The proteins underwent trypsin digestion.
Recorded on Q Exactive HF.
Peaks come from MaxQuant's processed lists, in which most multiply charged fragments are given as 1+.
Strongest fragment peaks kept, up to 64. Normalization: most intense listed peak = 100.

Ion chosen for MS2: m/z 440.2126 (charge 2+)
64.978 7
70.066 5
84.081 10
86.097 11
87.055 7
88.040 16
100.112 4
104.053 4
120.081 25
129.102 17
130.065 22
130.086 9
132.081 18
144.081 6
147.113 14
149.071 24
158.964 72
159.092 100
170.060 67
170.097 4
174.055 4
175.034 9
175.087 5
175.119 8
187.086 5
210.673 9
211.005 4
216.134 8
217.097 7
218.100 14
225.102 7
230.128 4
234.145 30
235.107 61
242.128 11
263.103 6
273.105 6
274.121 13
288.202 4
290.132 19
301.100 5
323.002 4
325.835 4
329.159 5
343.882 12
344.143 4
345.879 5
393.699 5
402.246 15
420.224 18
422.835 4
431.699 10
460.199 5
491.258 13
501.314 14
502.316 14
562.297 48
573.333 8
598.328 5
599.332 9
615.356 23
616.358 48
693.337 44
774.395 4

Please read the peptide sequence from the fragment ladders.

The uncharged mass of the precursor at m/z 440.2126 (2+) is 878.411 Da.

Start at 19.018 (water plus a proton) and follow the y series from the C-terminus:
y1 147.113: +128.095 = K
y2 234.145: +87.032 = S
y3 420.224: +186.079 = W
y4 491.258: +71.034 = A
y5 562.297: +71.039 = A
y6 693.337: +131.040 = M
Gap from the last y ion to MH+: 186.08 = W

Assigned peptide WMAAWSK, theoretical mass 878.411 Da.

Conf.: confident
Peak labels:
147.113  y1 +K
234.145  y2 +S
420.224  y3 +W
491.258  y4 +A
562.297  y5 +A
693.337  y6 +M
460.199  b4
129.102  y1-18
130.086  y1-17
216.134  y2-18
290.132  a2
431.699  prec-17(2+)
274.121  int MAA
329.159  int AAW
84.081  Imm-K-17
104.053  Imm-M
159.092  Imm-W